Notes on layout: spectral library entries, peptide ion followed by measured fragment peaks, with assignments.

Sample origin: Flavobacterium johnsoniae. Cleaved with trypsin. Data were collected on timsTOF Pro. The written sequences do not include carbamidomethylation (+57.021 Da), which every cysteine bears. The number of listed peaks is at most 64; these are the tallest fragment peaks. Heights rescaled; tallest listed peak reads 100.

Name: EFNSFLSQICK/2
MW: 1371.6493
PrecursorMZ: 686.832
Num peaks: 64
216.0970 4 int. SQ
249.1220 17 a2
277.1100 5
305.1300 4
307.1430 20 y2
311.1750 6
328.1280 7
349.1510 12 int. FNS
359.1460 5
373.1510 19 b3-18
391.1790 17
415.1640 4
420.2360 11
432.1890 10
440.2430 7
442.1710 28
451.1910 4
460.1810 14 b4-18
478.1950 4 b4
488.2310 5
531.2570 9 y4-17
539.7660 4 y9-18^2
540.2690 9 y9-17^2
561.2340 16
564.2330 5
568.8160 4
579.2570 14
582.2870 5
589.2440 27
594.2680 4
607.2520 35 b5-18
619.2780 4
635.3190 94 y5
637.3280 4
660.6420 4
663.2380 8
669.3310 5
671.3220 6
676.3010 20
677.8790 4
688.7240 5
691.2680 5
693.3270 5
720.3400 6 b6-18
721.3360 11
738.3440 11 b6
748.4050 100 y6
771.3480 4
783.4640 5
790.3660 11
807.3630 12 b7-18
821.3660 5
824.3920 4
878.4560 6 y7-17
895.4690 56 y7
897.4610 10
982.5070 45 y8
987.4140 4
1079.5179 7 y9-17
1095.5660 25
1096.5500 30 y9
1177.6740 8
1319.6030 10
1371.6160 5
Confidence: very strong, 99%

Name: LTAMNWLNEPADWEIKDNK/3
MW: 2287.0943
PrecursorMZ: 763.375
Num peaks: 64
235.0910 3
268.1570 5
376.1810 8 y3
400.2160 5
414.2170 4
475.1860 5
486.2500 7
504.2730 8 y4
514.2370 6 b5-17
531.2560 6 b5
537.2600 7
587.2330 4
608.8070 5
617.3620 13 y5
624.6320 4
641.2810 5
687.3430 5
690.3340 5
692.6660 4
700.3060 12 b6-17
713.3260 6
717.3390 13 b6
729.8450 15 y12^2
731.3520 5
746.4140 5 y6
749.0390 5
751.3640 4
752.0350 4
758.0280 14
786.3910 15 y13^2
789.3910 8
813.3910 5 b7-17
829.4250 9
879.4220 17 y14^2
944.4720 3 b8
956.9750 6 b16^2
1001.9710 6 y16^2
1039.4890 5
1047.5090 11 y8
1051.5310 5
1057.4490 4
1071.4940 4 b18^2
1079.5150 9 y18-17^2
1094.0060 4
1197.4900 5
1215.5820 38 y10
1326.6500 4 y11-18
1553.7800 4 y13-18
1572.7770 31
1582.7520 4
1599.6930 4
1741.8160 4
1745.8290 5
1758.8390 14
1790.8370 5
1871.8890 56 y15
1985.9230 8 y16-17
1987.9410 6
2002.9320 43 y16
2073.9729 100 y17
2139.9729 3
2176.0071 25
2270.0720 10
2288.0911 20 p
Confidence: very strong, 99%

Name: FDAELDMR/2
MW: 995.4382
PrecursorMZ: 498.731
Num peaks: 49
217.0970 9
235.1060 5 a2
242.8620 3
263.0980 5 b2
265.1040 3
271.1220 5
307.1490 6
334.1420 2 b3
340.1070 2
367.1270 5
371.7980 12
388.2040 3
404.1640 4 y3-17
410.1290 3
421.1890 5 y3
429.1950 4
432.1490 5
439.0530 3
439.2650 2
445.1750 2 b4-18
445.7950 53
455.0590 4
459.2330 3
473.2270 4
475.2270 5
478.2410 4
508.1960 3
534.2710 27 y4
536.0090 1
536.2680 7
564.7630 5
573.7700 4
588.1120 2
612.3530 3
632.3560 5
644.4190 3
663.3180 37 y5
666.4460 2
688.3290 3
700.8660 5
734.3500 100 y6
736.3500 3
752.3800 3
809.4390 3
831.3670 4 y7-18
834.3550 4
849.3790 28 y7
859.3530 5
1328.6310 3
Confidence: strong, 90%

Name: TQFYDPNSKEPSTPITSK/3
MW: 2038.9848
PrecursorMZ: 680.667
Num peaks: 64
230.1150 7 b2
302.1050 2
335.1930 2 y3
368.1570 2
377.1850 6 b3
427.2470 4
427.6350 2
484.2440 2
495.2400 2
518.7270 2
541.2600 4 b9^2
545.3330 4 y5
575.2500 2
583.4830 2
601.9550 2
604.3000 2 y16^3
606.2750 4
636.3610 2
638.2430 2 b5-17
649.2270 2
654.9880 5
663.3030 3
665.3390 2
669.3190 2
674.6630 4 p-18^3
675.0010 8 p-17^3
688.3000 2
694.3720 3
726.3370 2
733.4170 2 y7
781.2790 2
781.8370 2
800.7670 2
806.3510 2
812.4510 2 y8-18
823.4100 2 y15-18^2
830.4600 9 y8
832.4150 3 y15^2
835.9020 2
852.8890 2
880.3910 2
943.4430 4
959.5210 2 y9
968.4500 2
969.9760 5 y17^2
971.4780 2
1001.5060 2
1063.4910 2 b9-18
1088.6150 2
1133.4540 2
1165.5520 2
1174.6300 2 y11
1368.7220 5 y13-17
1385.7159 27 y13
1500.7450 16 y14
1664.8140 15
1775.8040 5
1793.8700 3 y16-17
1810.8960 100 y16
1812.8920 15
1921.9590 4
2023.9670 21
2040.0020 70 p
2044.8740 18
Confidence: very strong, 99%

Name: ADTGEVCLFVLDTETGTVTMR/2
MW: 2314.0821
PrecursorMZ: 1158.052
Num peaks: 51
306.1650 1 y2
360.2030 1
407.2110 3 y3
435.1860 2
441.2250 1
446.1900 2
456.1610 2
531.2650 1
546.2590 2
573.2520 3 b6
615.2910 1
642.2660 1
644.2860 1
664.3540 2 y6
733.2840 3 b7
735.2740 3
748.3780 1 y7-17
765.3820 5 y7
775.3240 2
829.3590 2
846.3730 5 b8
848.3820 1
914.4580 1
946.4550 1
979.0130 2
979.4200 1
993.4500 6 b9
995.3970 2
996.4870 1
1011.9710 2
1055.5120 1
1064.5500 1
1090.9980 2
1092.4900 7 b10
1094.5020 2
1110.4900 9 y10
1127.5179 1
1141.5660 3
1149.5480 3 p-17^2
1161.0530 1
1181.1290 2
1205.6021 2 b11
1223.6140 4 y11
1225.5370 1
1320.6230 1 b12
1322.6510 5 y12
1324.6870 2
1469.7040 1 y13
1471.7430 2
2130.0239 3
2316.1011 100
Confidence: very strong, 99%